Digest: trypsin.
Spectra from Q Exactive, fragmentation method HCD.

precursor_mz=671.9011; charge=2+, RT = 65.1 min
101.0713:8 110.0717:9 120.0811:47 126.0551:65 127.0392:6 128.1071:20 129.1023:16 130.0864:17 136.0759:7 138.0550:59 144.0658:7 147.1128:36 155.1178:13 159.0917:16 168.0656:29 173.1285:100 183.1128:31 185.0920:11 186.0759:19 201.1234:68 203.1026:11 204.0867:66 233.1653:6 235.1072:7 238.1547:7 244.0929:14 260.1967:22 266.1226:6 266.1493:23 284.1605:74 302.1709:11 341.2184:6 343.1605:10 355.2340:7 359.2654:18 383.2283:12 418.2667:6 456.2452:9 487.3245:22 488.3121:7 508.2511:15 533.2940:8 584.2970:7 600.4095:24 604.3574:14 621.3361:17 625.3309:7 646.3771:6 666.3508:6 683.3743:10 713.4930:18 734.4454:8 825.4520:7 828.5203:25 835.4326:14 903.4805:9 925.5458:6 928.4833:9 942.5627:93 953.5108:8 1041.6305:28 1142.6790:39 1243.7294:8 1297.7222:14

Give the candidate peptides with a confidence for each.
VTTVNDLLQVIK (prob. 99%)

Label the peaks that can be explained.
mz,ion
101.0713,imm. Q
129.1023,y1-H2O
130.0864,y1-NH3
147.1128,y1
173.1285,a2
183.1128,b2-H2O
185.0920,internal-TT-H2O
201.1234,b2
203.1026,internal-TT
260.1967,y2
284.1605,b3-H2O
302.1709,b3
341.2184,internal-LQV
343.1605,internal-NDL
355.2340,internal-LLQ
359.2654,y3
383.2283,b4-H2O
456.2452,internal-NDLL
487.3245,y4
600.4095,y5
713.4930,y6
828.5203,y7
942.5627,y8
1041.6305,y9
1142.6790,y10
1243.7294,y11

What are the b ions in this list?
b2 and b3.